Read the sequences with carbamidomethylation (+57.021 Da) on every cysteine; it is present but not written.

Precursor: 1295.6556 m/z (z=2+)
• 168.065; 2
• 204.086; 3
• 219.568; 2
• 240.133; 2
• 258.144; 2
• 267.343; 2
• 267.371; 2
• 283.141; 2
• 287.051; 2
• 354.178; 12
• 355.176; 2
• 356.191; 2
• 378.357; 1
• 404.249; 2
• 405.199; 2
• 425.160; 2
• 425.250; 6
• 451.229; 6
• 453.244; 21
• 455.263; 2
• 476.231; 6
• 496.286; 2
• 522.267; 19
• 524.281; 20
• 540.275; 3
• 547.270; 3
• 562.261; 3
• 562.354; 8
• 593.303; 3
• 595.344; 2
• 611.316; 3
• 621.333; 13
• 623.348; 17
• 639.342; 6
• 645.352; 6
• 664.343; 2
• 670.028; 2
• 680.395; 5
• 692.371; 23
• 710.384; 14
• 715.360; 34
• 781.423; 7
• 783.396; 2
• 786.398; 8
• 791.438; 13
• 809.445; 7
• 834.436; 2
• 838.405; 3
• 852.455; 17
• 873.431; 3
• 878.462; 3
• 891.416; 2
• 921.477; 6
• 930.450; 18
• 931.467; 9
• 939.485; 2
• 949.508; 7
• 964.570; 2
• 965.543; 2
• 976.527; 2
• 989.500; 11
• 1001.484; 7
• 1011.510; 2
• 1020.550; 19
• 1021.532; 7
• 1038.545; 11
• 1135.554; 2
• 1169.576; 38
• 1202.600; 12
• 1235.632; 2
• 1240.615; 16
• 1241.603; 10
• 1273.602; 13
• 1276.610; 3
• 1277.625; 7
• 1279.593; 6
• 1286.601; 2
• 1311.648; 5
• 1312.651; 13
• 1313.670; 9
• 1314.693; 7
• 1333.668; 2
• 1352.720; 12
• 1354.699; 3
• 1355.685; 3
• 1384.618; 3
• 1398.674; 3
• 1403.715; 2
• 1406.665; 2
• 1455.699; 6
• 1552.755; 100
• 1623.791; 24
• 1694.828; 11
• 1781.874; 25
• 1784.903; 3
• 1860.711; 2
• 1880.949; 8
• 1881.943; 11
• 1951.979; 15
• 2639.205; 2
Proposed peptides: {"SVPAGGAVAVSAAPGSAAPAAGSAPAAAEEK": "99%"}
Modified residues: none | Theoretical neutral mass: 2589.3035 Da | Precursor error: -2.6 ppm | Matched intensity: 66% | Bonds covered: 21 of 30 | Source protein: Large ribosomal subunit protein P2 (RPLP2, P05387) | Residues: 64-94 | Protein's organism: Homo sapiens
Labelled peaks:
internal AAP	240.133
y2-H2O	258.144
internal PAGG	283.141
internal PAGGA	354.178
y3	405.199
b6-H2O	451.229
internal PAGGAV	453.244
y4	476.231
b7-H2O	522.267
b7	540.275
y5	547.270
b8-H2O	621.333
b8	639.342
b9-H2O	692.371
b9	710.384
y7	715.360
y8	786.398
b10-H2O	791.438
b10	809.445
y9	873.431
b11-H2O	878.462
y10	930.450
b12-H2O	949.508
y11	1001.484
b13-H2O	1020.550
b13	1038.545
y13	1169.576
y29++	1202.600
y14	1240.615
y15	1311.648
y16	1398.674
b18-H2O	1403.715
y17	1455.699
y18	1552.755
y19	1623.791
y20	1694.828
y21	1781.874
y22	1880.949
y22 iso1	1881.943
y23	1951.979

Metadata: Organism of origin: Homo sapiens. The sample: strain: NB4; material: cells; medium: RPMI-1640; method: label-free nanoLC-MS/MS, Q Exactive, Top10 HCD. For these spectra the fragmentation method was HCD.